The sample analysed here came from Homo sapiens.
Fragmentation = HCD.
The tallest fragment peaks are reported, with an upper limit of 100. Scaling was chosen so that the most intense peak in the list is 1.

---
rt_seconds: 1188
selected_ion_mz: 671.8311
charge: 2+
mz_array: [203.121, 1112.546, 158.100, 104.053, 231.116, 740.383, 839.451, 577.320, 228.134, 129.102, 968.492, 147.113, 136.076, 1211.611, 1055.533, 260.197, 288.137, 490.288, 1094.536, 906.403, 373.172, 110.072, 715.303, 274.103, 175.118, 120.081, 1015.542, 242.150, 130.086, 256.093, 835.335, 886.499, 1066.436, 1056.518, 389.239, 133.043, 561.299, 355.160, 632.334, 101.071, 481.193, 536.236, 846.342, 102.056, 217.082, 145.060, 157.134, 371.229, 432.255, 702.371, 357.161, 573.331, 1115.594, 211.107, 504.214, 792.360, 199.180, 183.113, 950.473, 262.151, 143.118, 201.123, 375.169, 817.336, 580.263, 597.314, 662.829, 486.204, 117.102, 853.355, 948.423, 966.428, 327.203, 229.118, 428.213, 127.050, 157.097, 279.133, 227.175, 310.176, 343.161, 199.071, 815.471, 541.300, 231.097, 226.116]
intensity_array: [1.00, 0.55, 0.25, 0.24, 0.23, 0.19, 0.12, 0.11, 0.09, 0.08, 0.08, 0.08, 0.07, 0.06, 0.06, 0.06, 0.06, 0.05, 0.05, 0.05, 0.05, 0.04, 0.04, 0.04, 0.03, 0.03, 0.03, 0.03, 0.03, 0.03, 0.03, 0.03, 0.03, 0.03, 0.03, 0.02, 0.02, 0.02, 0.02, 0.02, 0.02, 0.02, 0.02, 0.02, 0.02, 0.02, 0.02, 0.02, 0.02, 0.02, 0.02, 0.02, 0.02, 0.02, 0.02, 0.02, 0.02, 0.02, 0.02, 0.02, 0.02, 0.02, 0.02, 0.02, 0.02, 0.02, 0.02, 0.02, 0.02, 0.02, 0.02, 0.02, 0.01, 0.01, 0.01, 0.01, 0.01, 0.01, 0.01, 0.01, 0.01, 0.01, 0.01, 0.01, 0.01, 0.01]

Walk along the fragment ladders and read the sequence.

With m/z 671.8311 and charge 2+, the precursor has a neutral mass of 1341.648 Da.

Reading the y ions from the C-terminus, with water plus a proton (19.018) as the start:
y1 147.113: +128.095 = K
y2 260.197: +113.084 = L/I
y3 389.239: +129.042 = E
y4 490.288: +101.049 = T
y5 577.320: +87.032 = S
y6 740.383: +163.063 = Y
y7 839.451: +99.068 = V
y8 968.492: +129.041 = E
y9 1055.533: +87.041 = S
y10 1112.546: +57.013 = G
y11 1211.611: +99.065 = V
MH+ minus the last y ion: 131.04 = M

b series read N-terminus first; origin at a proton (1.007):
b2 231.116: +230.109 = a gap that could be E + T, or M + V
b3 288.137: +57.021 = G
b4 375.169: +87.032 = S
b5 504.214: +129.045 = E

The peptide matched here is MVGSEVYSTEIK; its mass is calculated as 1341.649 Da. Telling L from I takes more than these masses.

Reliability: 0.99
Marked peaks: 102.056 [immonium E], 104.053 [immonium M], 127.050 [int. GS-H2O], 129.102 [y1-H2O+], 130.086 [y1-NH3+], 136.076 [immonium Y], 145.060 [int. GS], 147.113 [y1+], 157.097 [int. VG], 199.071 [int. SE-H2O], 201.123 [int. EV-CO], 203.121 [a2+], 211.107 [int. EV-H2O], 217.082 [int. SE], 229.118 [int. EV], 231.097 [int. TE], 231.116 [b2+], 256.093 [int. GSE-H2O], 260.197 [y2+], 274.103 [int. GSE], 288.137 [b3+], 357.161 [b4-H2O+], 371.229 [y3-H2O+], 373.172 [int. VGSE], 375.169 [b4+], 389.239 [y3+], 481.193 [int. YSTE], 486.204 [b5-H2O+], 490.288 [y4+], 504.214 [b5+], 577.320 [y5+], 662.829 [precursor-H2O++], 740.383 [y6+], 839.451 [y7+], 968.492 [y8+], 1055.533 [y9+], 1094.536 [y10-H2O+], 1112.546 [y10+], 1211.611 [y11+]